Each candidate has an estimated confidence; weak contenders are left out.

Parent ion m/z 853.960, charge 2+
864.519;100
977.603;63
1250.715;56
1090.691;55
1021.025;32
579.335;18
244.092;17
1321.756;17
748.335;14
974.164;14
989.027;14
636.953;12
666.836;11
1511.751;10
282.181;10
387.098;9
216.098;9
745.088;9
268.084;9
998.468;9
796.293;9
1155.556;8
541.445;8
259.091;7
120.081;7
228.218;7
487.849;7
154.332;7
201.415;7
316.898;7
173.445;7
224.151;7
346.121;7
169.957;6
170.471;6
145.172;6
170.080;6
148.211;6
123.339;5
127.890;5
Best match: DGVNAC(cam)ILPLLQIDR(+10)
Assignment confidence: fairly high, 90%
Molecular formula: C67[13C]6H125N17[15N]4O23S; Calculated mass: 1705.9061 Da; Matched intensity: 48%; Backbone bonds with an ion: 5 of 14; Protein: Transient receptor potential cation channel subfamily V member 2 (TRPV2, Q9Y5S1); Protein positions: 129-143; Protein's organism: Homo sapiens; Order not shown by the fragments: D1-N4, P9-R15
Identified fragments: 864.519 [y7], 977.603 [y8], 1250.715 [y10], 1090.691 [y9], 1321.756 [y11], 346.121 [NAC(cam) internal]

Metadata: The sample was taken from Homo sapiens. The study identifies proteins that interact with PD-1 in Jurkat T cells expressing Twin-Strep-tagged PD-1 after contact with SILAC heavy-labelled Raji B cells, expressing or lacking PD-L1, that present the superantigen SEE. Cells were analysed before stimulation and after 2 min of stimulation, in three independent replicates. Recorded for this sample: strain: Jurkat T cells with heavy-labelled Raji B cells; material: PD-1-OST affinity-purified complexes from cell lysate; extract: Strep-Tactin affinity purification. Digestion of the proteins employed trypsin. MS/MS acquired on Orbitrap Fusion Lumos. Processing: isotope clusters collapsed and converted to charge 1; other peaks left as measured.